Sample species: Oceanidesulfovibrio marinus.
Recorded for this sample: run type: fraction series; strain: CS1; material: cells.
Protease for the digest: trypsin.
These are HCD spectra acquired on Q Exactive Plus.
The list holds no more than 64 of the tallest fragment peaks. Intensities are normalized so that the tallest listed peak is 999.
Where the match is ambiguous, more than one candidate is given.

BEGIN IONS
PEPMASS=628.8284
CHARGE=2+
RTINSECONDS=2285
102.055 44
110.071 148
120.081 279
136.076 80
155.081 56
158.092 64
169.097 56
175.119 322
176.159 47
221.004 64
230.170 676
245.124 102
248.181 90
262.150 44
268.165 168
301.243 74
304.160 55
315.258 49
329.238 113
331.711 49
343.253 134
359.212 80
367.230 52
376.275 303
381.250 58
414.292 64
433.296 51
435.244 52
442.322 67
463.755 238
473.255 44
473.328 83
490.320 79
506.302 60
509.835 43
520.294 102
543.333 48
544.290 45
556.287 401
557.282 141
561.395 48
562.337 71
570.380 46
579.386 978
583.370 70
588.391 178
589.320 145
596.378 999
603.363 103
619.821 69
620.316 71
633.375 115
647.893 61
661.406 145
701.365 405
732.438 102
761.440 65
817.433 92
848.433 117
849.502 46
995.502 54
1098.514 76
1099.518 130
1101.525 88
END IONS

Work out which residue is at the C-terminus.
Arginine (R).

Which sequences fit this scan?
[+229.1629]-ENLDFFSR 0.99

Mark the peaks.
intact tag	230.170
b4	701.365
y4	556.287
y1	175.119
imm(F)	120.081
b5	848.433
y2-NH3	245.124
b1	359.212
precursor-NH3++	620.316
precursor-H2O++	619.821
y1-NH3	158.092
b6	995.502
y2	262.150
b2	473.255
imm(E)	102.055

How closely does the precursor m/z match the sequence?
The error is +1.8 ppm relative to the theoretical m/z of 628.8273.